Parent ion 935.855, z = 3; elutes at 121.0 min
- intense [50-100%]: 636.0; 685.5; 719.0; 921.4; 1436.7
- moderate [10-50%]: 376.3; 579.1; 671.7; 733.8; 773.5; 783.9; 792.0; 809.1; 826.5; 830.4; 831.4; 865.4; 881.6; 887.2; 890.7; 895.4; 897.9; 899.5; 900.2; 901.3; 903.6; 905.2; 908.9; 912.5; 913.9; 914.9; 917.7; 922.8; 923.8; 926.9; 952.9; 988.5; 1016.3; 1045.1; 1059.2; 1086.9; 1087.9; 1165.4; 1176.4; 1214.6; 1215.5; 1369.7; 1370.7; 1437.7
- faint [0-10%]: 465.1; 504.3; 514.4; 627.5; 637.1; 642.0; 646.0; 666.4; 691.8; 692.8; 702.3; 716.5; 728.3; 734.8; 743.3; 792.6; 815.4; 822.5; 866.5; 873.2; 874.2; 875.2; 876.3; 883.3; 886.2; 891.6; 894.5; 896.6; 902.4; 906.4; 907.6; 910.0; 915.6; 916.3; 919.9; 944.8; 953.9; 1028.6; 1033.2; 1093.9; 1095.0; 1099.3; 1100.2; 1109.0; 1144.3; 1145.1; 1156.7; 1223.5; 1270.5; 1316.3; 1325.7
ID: (+229.16)-K(+229.16)DLLVENVPYC(+57.02)DAPTQK(+229.16)Q
Assignment confidence: 99%
Modified residues: a TMT 6/10/11-plex tag on the N-terminus, a TMT 6/10/11-plex tag on K1, carbamidomethylation on C11 and a TMT 6/10/11-plex tag on K17; Intensity explained: 38%; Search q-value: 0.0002; From protein: Complex III assembly factor LYRM7 (LYRM7, Q5U5X0); Species: Homo sapiens; Precursor neutral mass: 2804.543 Da; Stretches of unproven order: K1-D2, L3-V5, P14-Q16, K17-Q18
Annotation: 504.3 (y2 +K(+229.16)Q); 830.4 (y5 +PTQ); 901.3 (y6 +A); 1016.3 (y7 +D); 1176.4 (y8 +C(+57.02)); 1436.7 (y10 +PY); 719.0 (y10^2+); 702.3 (b2 +(+229.16)-K(+229.16)D); 514.4 (b5^2+ +LLV); 1156.7 (b6 +E); 579.1 (b6^2+); 636.0 (b7^2+ +N); 1369.7 (b8 +V); 685.5 (b8^2+); 733.8 (b9^2+ +P); 895.4 (b11^2+ +YC(+57.02)); 952.9 (b12^2+ +D); 988.5 (b13^2+ +A); 831.4 (y5 M+1); 902.4 (y6 M+1); 1370.7 (b8 M+1); 1437.7 (y10 M+1)

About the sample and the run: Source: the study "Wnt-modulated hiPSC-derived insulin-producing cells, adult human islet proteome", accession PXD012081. Species sampled: Homo sapiens. Cells and islets lysed, FASP digestion, TMT 11-plex labelling, offline basic pH reversed-phase fractionation into 12 fractions; nanoLC (Accucore C18, 2.5 h gradient) on Orbitrap Fusion with multi-notch SPS-MS3 quantification. Experimental condition: run type: fraction series; material: hiPSC-derived pancreatic endocrine cells and adult pancreatic islets (mixed in TMT pool); extract: basic pH reversed-phase peptide fraction. Digestion of the proteins employed trypsin. Acquisition: CID on Orbitrap Fusion. Fragment tolerance: 0.5 m/z.